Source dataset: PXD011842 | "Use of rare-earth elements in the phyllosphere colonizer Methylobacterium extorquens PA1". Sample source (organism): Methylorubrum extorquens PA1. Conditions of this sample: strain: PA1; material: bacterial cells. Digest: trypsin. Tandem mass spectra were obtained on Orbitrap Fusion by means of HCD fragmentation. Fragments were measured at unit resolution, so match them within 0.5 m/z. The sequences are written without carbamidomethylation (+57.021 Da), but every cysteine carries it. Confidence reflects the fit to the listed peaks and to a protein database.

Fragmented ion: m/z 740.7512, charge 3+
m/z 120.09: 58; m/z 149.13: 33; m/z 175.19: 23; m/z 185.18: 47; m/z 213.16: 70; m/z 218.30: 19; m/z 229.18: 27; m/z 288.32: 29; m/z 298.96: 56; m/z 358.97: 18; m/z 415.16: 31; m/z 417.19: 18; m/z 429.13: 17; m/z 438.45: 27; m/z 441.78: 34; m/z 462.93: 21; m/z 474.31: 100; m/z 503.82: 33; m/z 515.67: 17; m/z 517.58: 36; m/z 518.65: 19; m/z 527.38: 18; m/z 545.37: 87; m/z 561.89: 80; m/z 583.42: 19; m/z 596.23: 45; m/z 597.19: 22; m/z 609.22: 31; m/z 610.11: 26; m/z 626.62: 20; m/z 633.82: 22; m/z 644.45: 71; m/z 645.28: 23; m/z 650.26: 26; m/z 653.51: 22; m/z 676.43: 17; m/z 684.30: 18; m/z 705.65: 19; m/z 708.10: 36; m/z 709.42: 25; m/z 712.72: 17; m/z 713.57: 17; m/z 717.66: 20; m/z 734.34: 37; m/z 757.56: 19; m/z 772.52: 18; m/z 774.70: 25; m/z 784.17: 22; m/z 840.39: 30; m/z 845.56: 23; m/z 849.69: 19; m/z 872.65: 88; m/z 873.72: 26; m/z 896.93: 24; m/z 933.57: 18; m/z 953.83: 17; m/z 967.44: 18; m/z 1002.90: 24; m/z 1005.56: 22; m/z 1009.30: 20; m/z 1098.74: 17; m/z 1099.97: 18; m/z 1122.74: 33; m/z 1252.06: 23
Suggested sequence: LVIVSSHGGNSALIDLVAGELR
Chance of being right: 90%
Error: +2.0 ppm
Matched intensity: 41%
Backbone bonds with an ion: 10 of 21
Precursor neutral mass: 2219.232 Da
Assigned peaks:
  175.19 y1
  288.32 y2
  417.19 y3
  474.31 y4
  545.37 y5
  644.45 y6
  757.56 y7
  872.65 y8
  1098.74 y10
  213.16 b2
  1122.74 b12
  561.89 b12++
  527.38 y5-H2O
  705.65 y14-H2O++
  517.58 b11-H2O++
  185.18 a2
  645.28 y6 iso1
  873.72 y8 iso1